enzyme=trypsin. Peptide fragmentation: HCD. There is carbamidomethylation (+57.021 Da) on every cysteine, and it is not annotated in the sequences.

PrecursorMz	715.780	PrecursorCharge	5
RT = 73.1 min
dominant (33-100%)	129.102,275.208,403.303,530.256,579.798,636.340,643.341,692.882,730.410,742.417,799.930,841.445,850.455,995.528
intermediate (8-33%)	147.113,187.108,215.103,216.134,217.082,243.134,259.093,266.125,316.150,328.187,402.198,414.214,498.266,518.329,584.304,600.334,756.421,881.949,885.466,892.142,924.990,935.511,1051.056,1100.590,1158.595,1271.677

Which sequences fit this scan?
1. (+43.01)-TKEQILEEFSKVTEGLTDVILYHQPDDKKK (almost certain, 99%)

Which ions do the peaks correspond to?
ion	m/z
y1	147.113
y2	275.208
y3	403.303
y4	518.329
y6	730.410
y8	995.528
y8^2	498.266
y9	1158.595
y9^2	579.798
y10	1271.677
y10^2	636.340
y11^2	692.882
y12^2	742.417
y13^2	799.930
y14^2	850.455
y16^2	935.511
b3	402.198
b4	530.256
b5	643.341
b6	756.421
b7	885.466
b15^2	881.949
y1-H2O	129.102
y7-NH3	841.445
int DV-CO	187.108
int DV	215.103
int SK	216.134
int TD	217.082
int LE	243.134
int EE	259.093
int HQ	266.125
int TDV	316.150
int DVI	328.187
int LYH	414.214
int PDDKK	584.304